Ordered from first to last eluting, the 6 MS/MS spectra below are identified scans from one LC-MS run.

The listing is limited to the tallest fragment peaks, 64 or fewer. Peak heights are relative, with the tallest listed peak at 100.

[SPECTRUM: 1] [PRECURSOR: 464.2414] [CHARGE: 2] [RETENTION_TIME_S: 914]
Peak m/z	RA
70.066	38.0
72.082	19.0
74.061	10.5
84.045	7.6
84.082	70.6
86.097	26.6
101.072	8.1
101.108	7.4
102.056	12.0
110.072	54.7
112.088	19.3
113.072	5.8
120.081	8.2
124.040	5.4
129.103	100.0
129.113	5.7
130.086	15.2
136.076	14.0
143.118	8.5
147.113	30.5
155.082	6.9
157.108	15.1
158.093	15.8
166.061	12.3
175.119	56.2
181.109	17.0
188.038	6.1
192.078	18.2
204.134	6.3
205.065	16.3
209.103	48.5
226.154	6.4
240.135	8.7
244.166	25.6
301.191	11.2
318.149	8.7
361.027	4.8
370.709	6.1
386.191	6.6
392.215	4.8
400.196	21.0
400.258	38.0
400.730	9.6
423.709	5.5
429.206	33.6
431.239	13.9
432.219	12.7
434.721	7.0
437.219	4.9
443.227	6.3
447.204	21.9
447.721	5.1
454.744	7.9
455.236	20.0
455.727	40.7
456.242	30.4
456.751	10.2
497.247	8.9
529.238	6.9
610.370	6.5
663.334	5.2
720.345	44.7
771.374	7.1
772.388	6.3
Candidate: RPQDGQAR
How sure: 90%
Precursor error: +0.0 ppm
Fragment matches: imm. P at 70.066 | imm. Q-NH3 at 84.045 | imm. Q at 101.072 | imm. R-NH3 at 112.088 | a1+ at 129.113 | y1-H2O+ at 157.108 | y1-NH3+ at 158.093 | y1+ at 175.119 | y7++ at 386.191 | y4+ at 431.239 | p-H2O++ at 455.236 | p-NH3++ at 455.727 | b4+ at 497.247 | y5-NH3+ at 529.238 | y7+ at 771.374

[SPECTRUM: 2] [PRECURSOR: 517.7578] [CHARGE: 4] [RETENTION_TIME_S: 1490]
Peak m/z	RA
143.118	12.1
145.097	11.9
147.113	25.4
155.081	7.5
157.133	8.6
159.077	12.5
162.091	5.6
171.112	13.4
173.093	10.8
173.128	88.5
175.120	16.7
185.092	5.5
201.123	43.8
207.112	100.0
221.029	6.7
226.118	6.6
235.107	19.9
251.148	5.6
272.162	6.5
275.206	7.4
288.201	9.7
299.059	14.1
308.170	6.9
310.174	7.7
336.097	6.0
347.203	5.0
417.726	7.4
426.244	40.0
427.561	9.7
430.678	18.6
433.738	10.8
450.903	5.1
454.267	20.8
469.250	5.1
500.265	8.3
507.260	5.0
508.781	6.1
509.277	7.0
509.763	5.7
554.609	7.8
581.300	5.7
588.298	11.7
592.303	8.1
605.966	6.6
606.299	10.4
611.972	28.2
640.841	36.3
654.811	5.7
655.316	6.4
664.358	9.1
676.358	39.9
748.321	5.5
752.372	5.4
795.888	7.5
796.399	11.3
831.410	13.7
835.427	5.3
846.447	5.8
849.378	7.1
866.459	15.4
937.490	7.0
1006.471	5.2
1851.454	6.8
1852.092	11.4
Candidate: SFATASHRNTEEEGLKYK
How sure: 90%
Precursor error: -0.0 ppm
Fragment matches: y1+ at 147.113 | a2+ at 207.112 | b2+ at 235.107 | y2+ at 310.174 | y7++ at 433.738 | y14+++ at 554.609 | y15+++ at 588.298 | y16+++ at 611.972 | y12++ at 752.372 | y13++ at 795.888 | y14++ at 831.410 | y7+ at 866.459

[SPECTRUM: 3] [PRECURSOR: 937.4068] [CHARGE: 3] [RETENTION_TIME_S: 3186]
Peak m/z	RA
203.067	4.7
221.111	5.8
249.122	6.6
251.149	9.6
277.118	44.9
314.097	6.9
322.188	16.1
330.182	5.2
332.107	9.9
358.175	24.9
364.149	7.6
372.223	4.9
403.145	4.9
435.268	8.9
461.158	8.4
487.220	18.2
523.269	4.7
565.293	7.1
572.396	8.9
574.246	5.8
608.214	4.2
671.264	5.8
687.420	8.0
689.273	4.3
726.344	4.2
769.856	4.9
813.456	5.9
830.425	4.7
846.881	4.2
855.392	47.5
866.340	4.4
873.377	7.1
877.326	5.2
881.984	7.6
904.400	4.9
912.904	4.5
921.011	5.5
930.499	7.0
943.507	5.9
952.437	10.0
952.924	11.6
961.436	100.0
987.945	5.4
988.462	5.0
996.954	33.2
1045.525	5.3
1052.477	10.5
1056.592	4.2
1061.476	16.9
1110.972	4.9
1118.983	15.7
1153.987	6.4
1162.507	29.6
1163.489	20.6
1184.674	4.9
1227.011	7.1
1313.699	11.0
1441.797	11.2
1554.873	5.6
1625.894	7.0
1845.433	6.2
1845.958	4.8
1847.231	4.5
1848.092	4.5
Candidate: (-17.03)-QVFESDEAPDGNSYQDDQDDLKRR
How sure: 99%
Precursor error: -2.8 ppm
Fragment matches: internal SD at 203.067 | internal FE-CO at 249.122 | internal FE at 277.118 | internal ESD-H2O at 314.097 | a3+ at 330.182 | internal ESD at 332.107 | b3+ at 358.175 | internal FES at 364.149 | internal SDEA at 403.145 | b4+ at 487.220 | y8++ at 523.269 | y4+ at 572.396 | b5+ at 574.246 | b6-H2O+ at 671.264 | y5+ at 687.420 | b6+ at 689.273 | y11++ at 726.344 | y12++ at 769.856 | y14-NH3++ at 846.881 | y14++ at 855.392 | y15-NH3++ at 904.400 | y15++ at 912.904 | y7+ at 930.499 | y16-H2O++ at 952.437 | y16-NH3++ at 952.924 | y16++ at 961.436 | y17-H2O++ at 987.945 | y17++ at 996.954 | y8+ at 1045.525 | y18-H2O++ at 1052.477 | y18++ at 1061.476 | y19++ at 1118.983 | y20-NH3++ at 1153.987 | y20++ at 1162.507 | y21++ at 1227.011

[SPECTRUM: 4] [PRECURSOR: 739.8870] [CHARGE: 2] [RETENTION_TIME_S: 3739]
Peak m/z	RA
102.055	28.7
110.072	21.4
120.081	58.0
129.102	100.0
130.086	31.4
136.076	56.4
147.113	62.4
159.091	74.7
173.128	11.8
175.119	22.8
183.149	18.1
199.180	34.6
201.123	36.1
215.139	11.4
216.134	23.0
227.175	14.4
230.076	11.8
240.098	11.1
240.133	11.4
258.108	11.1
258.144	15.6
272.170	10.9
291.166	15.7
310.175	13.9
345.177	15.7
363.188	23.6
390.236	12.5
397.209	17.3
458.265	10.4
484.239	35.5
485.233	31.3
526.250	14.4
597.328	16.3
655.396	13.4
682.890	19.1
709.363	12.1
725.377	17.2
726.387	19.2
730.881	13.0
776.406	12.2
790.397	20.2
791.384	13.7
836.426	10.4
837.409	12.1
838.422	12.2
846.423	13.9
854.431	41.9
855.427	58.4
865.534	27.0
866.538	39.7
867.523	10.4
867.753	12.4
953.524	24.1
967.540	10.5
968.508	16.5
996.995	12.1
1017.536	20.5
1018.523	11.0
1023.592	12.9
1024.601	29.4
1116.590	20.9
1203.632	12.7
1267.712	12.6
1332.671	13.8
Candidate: (+42.01)-ACARPLISVYSEK
How sure: 90%
Precursor error: -0.3 ppm
Fragment matches: imm. E at 102.055 | y1-H2O+ at 129.102 | y1-NH3+ at 130.086 | imm. Y at 136.076 | y1+ at 147.113 | y2-H2O+ at 258.144 | y3-H2O+ at 345.177 | y3+ at 363.188 | y4+ at 526.250 | p-H2O++ at 730.881 | b9+ at 953.524 | b10+ at 1116.590 | b11+ at 1203.632 | b12+ at 1332.671

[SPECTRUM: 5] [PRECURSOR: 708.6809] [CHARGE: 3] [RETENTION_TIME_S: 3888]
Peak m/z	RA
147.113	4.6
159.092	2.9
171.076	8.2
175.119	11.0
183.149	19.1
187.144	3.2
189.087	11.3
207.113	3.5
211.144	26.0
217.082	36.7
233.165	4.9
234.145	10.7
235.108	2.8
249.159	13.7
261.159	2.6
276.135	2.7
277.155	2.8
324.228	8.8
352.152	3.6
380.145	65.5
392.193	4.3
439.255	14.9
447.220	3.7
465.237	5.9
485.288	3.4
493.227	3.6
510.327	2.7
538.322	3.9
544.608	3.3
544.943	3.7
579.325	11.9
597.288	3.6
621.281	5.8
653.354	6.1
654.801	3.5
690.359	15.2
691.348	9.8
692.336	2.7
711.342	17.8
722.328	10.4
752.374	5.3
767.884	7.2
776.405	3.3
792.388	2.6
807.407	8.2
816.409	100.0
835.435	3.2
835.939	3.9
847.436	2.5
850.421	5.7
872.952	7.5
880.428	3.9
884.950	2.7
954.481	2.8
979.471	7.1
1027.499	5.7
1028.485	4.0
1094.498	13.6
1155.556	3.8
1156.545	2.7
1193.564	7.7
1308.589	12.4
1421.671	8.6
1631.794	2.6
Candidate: TDYIPLLDVDEKTGNSESK
How sure: 99%
Precursor error: -2.9 ppm
Fragment matches: y1+ at 147.113 | internal IP-CO at 183.149 | a2+ at 189.087 | internal IP at 211.144 | b2+ at 217.082 | y2+ at 234.145 | internal YI-CO at 249.159 | internal YI at 277.155 | internal IPL at 324.228 | a3+ at 352.152 | b3+ at 380.145 | internal PLLD at 439.255 | a4+ at 465.237 | b4+ at 493.227 | internal PLLDV at 538.322 | y11++ at 597.288 | y6+ at 621.281 | internal PLLDVD at 653.354 | y12++ at 654.801 | y13++ at 711.342 | y7+ at 722.328 | b13++ at 752.374 | y14++ at 767.884 | y15-H2O++ at 807.407 | y15++ at 816.409 | y8+ at 850.421 | y16++ at 872.952 | y17++ at 954.481 | y9+ at 979.471 | y10+ at 1094.498 | y11+ at 1193.564 | y12+ at 1308.589 | y13+ at 1421.671 | y15+ at 1631.794

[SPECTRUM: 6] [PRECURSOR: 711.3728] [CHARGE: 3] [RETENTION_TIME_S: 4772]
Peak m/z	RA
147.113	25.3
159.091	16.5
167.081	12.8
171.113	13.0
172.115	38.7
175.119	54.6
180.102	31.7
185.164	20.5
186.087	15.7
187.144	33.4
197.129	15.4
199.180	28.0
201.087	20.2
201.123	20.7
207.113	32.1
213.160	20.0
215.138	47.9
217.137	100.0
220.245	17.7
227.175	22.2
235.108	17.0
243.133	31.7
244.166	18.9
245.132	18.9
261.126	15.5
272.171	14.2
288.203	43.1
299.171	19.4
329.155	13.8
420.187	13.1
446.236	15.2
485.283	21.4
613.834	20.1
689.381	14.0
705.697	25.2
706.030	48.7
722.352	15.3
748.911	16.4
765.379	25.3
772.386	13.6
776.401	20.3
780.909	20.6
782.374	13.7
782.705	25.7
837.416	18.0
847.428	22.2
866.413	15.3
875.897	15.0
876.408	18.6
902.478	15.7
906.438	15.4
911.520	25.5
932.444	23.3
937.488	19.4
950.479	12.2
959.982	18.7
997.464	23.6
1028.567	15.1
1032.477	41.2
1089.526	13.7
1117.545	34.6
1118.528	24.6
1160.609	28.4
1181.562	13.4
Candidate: RGDFIPGLRVDGMDILCVR
How sure: 90%
Precursor error: -3.0 ppm
Fragment matches: y1+ at 175.119 | b3+ at 329.155 | b11++ at 613.834 | p-NH3+++ at 705.697 | p-NH3+++ isotope at 706.030 | b14++ at 765.379 | y16++ at 902.478 | y8+ at 906.438 | y17++ at 959.982

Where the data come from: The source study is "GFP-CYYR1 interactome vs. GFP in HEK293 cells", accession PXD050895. The origin of the sample is Homo sapiens. Experimental condition: strain: HEK293; material: cell lysate; extract: GFP-Trap affinity pull-down. Digested with trypsin. Fragment spectra were generated by HCD and measured on Q Exactive HF-X.